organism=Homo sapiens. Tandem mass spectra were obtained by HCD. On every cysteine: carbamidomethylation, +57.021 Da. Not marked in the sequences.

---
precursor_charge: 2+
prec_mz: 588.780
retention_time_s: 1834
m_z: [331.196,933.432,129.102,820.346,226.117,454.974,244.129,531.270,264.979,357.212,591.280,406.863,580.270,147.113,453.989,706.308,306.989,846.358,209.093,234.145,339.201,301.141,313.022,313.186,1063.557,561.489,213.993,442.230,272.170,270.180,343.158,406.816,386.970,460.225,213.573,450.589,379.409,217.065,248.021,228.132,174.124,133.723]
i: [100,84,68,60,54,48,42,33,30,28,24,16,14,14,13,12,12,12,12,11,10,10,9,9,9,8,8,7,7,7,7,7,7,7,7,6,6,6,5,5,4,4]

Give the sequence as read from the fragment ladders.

For the precursor at m/z 588.780 in charge state 2+, the neutral mass is 1175.545 Da.

Reading the y ions from the C-terminus, with water plus a proton (19.018) as the start:
y1 147.113: +128.095 = K
y2 234.145: +87.032 = S
y3 331.196: +97.051 = P
y5 591.280: +260.084 = a gap (could be E + M, in either order)
y6 706.308: +115.028 = D
y7 820.346: +114.038 = N
y8 933.432: +113.086 = L/I
Final y -> MH+: 243.12 = a gap (could be D + K, or G + W, or R + S, in either order)

b fragments, read from the N-terminus, starting with one proton (1.007):
b2 244.129: +243.122 = a gap (could be D + K, or R + S, in either order)
b3 357.212: +113.083 = L/I
b? 846.358: +489.146 = an open gap
Subtracting water and the last b ion from MH+: 312.18 = maybe R + R

Result: <gap 243.122>LND<gap 260.084>PSK, incomplete where a mass is shown. L is written for L/I.

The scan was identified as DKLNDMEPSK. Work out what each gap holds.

Gap 243.122 -> DK (243.122)
Gap 260.084 -> ME (260.083)
Its calculated mass is 1175.549 Da, and the precursor gives 1175.545.

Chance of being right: 99%
Peak labels:
331.196: y(3)+
933.432: y(8)+
129.102: y(1)-H2O+
820.346: y(7)+
226.117: b(2)-H2O+
244.129: b(2)+
531.270: y(9)++
357.212: b(3)+
591.280: y(5)+
580.270: parent-NH3++
147.113: y(1)+
706.308: y(6)+
846.358: b(7)+
234.145: y(2)+
339.201: b(3)-H2O+
313.186: y(3)-H2O+
442.230: y(4)-H2O+
343.158: int LND
228.132: int LN